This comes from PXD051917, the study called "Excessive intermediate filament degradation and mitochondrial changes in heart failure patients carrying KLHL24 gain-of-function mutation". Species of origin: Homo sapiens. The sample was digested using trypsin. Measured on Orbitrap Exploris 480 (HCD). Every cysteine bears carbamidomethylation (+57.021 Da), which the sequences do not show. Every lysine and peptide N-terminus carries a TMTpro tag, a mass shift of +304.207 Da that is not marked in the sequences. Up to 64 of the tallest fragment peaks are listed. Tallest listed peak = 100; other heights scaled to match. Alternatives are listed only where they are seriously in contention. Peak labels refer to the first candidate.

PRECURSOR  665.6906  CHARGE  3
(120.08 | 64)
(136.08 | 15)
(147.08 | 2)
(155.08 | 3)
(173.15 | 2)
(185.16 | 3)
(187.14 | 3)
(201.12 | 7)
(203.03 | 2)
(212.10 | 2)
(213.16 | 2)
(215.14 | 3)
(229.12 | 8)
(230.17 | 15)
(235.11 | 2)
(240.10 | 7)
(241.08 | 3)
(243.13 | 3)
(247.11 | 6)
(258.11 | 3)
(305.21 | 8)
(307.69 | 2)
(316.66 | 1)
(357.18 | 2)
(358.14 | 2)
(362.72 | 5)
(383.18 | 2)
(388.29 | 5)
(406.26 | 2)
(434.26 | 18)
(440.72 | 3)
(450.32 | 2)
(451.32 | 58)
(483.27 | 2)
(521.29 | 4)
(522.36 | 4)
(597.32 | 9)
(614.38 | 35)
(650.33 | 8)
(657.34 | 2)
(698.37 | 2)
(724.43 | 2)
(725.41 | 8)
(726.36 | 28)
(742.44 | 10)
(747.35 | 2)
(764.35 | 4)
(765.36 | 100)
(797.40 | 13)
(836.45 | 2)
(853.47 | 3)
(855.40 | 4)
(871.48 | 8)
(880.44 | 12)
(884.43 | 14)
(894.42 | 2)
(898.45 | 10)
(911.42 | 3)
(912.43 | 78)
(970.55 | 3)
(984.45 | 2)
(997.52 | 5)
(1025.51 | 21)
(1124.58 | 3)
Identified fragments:
- 451.32: y(1) +K
- 614.38: y(2) +Y
- 307.69: y(2)^2
- 742.44: y(3) +Q
- 871.48: y(4) +E
- 970.55: y(5) +V
- 434.26: b(1) +E
- 521.29: b(2) +S
- 650.33: b(3) +E
- 765.36: b(4) +D
- 912.43: b(5) +F
- 1025.51: b(6) +I
- 1124.58: b(7) +V
- 724.43: y(3)-H2O
- 725.41: y(3)-NH3
- 853.47: y(4)-H2O
- 747.35: b(4)-H2O
- 894.42: b(5)-H2O
- 406.26: a(1)
- 884.43: a(5)
- 997.52: a(6)
- 185.16: int. IV-CO
- 201.12: int. VE-CO
- 213.16: int. IV
- 229.12: int. VE
- 240.10: int. EQ-H2O
- 258.11: int. EQ
- 357.18: int. VEQ
- 120.08: F immonium
- 136.08: Y immonium
- 305.21: intact tag
Candidate sequences: {"ESEDFIVEQYK": "near certain"}
Molecular formula: C78[13C]14H141N15[15N]4O29 | Matched intensity: 76% | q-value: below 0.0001 | Protein: DNA replication licensing factor MCM6 (MCM6, Q14566) | Residues: 589-599 | Precursor neutral mass: 1994.050 Da